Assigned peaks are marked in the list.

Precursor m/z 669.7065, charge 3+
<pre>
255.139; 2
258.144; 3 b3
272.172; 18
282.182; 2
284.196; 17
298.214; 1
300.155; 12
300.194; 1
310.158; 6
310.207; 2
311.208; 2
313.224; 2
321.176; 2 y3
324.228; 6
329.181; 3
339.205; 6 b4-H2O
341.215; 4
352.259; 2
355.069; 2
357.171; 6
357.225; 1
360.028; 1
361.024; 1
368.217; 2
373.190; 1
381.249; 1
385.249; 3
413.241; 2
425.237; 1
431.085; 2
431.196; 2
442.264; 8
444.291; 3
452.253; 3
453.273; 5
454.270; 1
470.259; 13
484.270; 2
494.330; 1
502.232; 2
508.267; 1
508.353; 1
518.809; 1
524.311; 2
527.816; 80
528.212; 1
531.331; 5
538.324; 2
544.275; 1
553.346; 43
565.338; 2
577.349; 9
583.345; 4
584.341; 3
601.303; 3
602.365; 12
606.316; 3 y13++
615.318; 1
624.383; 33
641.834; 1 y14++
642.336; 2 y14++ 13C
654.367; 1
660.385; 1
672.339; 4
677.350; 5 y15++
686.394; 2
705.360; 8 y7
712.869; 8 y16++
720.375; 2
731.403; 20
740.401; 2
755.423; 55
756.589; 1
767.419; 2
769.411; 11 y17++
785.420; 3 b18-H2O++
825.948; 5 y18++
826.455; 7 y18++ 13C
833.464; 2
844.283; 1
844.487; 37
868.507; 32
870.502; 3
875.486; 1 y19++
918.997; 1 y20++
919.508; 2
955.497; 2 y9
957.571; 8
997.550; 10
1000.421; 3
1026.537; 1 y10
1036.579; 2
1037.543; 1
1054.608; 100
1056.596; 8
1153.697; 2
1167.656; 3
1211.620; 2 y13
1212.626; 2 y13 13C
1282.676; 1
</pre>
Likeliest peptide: GLSVIIAAAGGAAHLPGMVSSK
Confidence: high
Other possibilities: none found
Bond coverage: 12 of 21
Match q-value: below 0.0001
Protein match: N5-carboxyaminoimidazole ribonucleotide mutase (purE, A0AAE6FYP7)
Protein positions: 61-82
Taxon: Myxococcus xanthus
Stretches of unproven order: G1-L2, G10-A12, H14-L15, P16-V19, S20-K22
Probable co-eluting peptide: GLIGEIMAPAIPR [z=2] - y2 272.172, b3 284.196, b5 470.259, y5 553.346, b6 583.345, y6 624.383, y7 755.423, y8 868.507, y9 997.550, y11 1167.656

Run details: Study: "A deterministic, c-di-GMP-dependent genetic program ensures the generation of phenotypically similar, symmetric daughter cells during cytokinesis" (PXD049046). Material from Myxococcus xanthus was analysed. The sample: material: cells; treatment: biotin 100 µM and cephalexin 35 µg/ml; time: 4 h; medium: 1% CTT liquid medium; extract: streptavidin enrichment of biotinylated proteins, on-bead tryptic digest. Digestion: trypsin. Mass spectrometer: Orbitrap Exploris 480. Fragmentation method: HCD.